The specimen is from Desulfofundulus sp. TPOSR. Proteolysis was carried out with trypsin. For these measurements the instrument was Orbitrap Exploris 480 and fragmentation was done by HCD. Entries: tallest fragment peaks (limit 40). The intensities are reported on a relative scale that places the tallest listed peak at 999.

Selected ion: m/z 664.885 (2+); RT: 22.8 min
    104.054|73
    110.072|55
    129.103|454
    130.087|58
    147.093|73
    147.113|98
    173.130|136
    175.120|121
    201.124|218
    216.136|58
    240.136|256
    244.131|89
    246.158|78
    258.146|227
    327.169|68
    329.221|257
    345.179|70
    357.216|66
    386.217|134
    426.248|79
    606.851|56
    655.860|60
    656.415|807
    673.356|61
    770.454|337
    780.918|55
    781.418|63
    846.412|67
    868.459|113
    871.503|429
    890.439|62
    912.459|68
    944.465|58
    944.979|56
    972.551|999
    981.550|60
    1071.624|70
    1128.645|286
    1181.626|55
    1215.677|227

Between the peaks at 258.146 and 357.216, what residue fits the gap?
The match is valine (V): gap 99.070, residue mass 99.068.

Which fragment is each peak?
175.120,y1 +R
246.158,y2 +A
656.415,y6
770.454,y7 +N
871.503,y8 +T
972.551,y9 +T
1071.624,y10 +V
1128.645,y11 +G
1215.677,y12 +S
201.124,b2 +IS
258.146,b3 +G
357.216,b4 +V
673.356,b7 +TTN
240.136,b3-H2O
173.130,a2
329.221,a4
244.131,int SGV
345.179,int SGVT

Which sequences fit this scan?
1. ISGVTTNPSLIAR 99%

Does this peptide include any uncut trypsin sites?
Missed cleavages: none.